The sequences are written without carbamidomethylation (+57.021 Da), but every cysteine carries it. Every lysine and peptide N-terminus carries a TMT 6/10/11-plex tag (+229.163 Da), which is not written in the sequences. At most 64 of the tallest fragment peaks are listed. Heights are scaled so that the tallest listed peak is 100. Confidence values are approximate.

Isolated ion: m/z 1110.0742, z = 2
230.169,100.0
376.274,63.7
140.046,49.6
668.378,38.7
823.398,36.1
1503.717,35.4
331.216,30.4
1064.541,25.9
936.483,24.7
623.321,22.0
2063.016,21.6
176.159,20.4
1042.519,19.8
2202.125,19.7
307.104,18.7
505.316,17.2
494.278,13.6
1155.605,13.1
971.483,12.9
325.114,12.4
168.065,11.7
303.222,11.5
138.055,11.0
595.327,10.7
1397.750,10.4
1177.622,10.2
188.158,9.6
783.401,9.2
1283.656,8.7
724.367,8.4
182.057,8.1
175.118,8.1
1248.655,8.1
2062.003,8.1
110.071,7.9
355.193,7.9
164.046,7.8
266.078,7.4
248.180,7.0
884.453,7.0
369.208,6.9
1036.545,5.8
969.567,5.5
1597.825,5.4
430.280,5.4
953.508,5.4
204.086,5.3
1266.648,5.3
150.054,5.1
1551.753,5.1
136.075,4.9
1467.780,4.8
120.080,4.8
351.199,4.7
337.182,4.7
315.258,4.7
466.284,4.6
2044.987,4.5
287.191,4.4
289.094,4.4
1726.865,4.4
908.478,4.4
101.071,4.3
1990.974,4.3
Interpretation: TYEEALQLASTDYEK [near certain]
Modifications: only the fixed ones
Mass error: -3.3 ppm
Matched intensity: 57%
Backbone bonds with an ion: 14 of 14
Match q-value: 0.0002
Source protein: Tetratricopeptide repeat protein 37 (NEMVEDRAFT_v1g116212, A7SF84)
Protein positions: 1043-1057
Taxon: Nematostella vectensis
Measured neutral mass: 2218.134 Da
Order taken from the database: none
Peak annotations:
230.169,100.0 (cleaved tag)
376.274,63.7 (y1)
140.046,49.6 (?)
668.378,38.7 (y3)
823.398,36.1 (b5)
1503.717,35.4 (?)
331.216,30.4 (b1)
1064.541,25.9 (b7)
936.483,24.7 (b6)
623.321,22.0 (b3)
2063.016,21.6 (?)
176.159,20.4 (?)
1042.519,19.8 (y7)
2202.125,19.7 (?)
307.104,18.7 (?)
505.316,17.2 (y2)
494.278,13.6 (b2)
1155.605,13.1 (y8)
971.483,12.9 (y6)
325.114,12.4 (?)
168.065,11.7 (?)
303.222,11.5 (a1)
138.055,11.0 (?)
595.327,10.7 (a3)
1397.750,10.4 (?)
1177.622,10.2 (b8)
188.158,9.6 (?)
783.401,9.2 (y4)
1283.656,8.7 (y9)
724.367,8.4 (?)
182.057,8.1 (?)
175.118,8.1 (?)
1248.655,8.1 (b9)
2062.003,8.1 (?)
110.071,7.9 (?)
355.193,7.9 (?)
164.046,7.8 (?)
266.078,7.4 (?)
248.180,7.0 (?)
884.453,7.0 (y5)
369.208,6.9 (?)
1036.545,5.8 (a7)
969.567,5.5 (?)
1597.825,5.4 (?)
430.280,5.4 (?)
953.508,5.4 (?)
204.086,5.3 (?)
1266.648,5.3 (?)
150.054,5.1 (?)
1551.753,5.1 (b12)
136.075,4.9 (immonium Y)
1467.780,4.8 (y11)
120.080,4.8 (?)
351.199,4.7 (?)
337.182,4.7 (?)
315.258,4.7 (?)
466.284,4.6 (a2)
2044.987,4.5 (?)
287.191,4.4 (?)
289.094,4.4 (?)
1726.865,4.4 (?)
908.478,4.4 (?)
101.071,4.3 (immonium Q)
1990.974,4.3 (?)

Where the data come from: Origin (species): Nematostella vectensis. Experimental condition: material: decellularized mesoglea (extracellular matrix). The protease here was trypsin. Acquisition instrument: Q Exactive.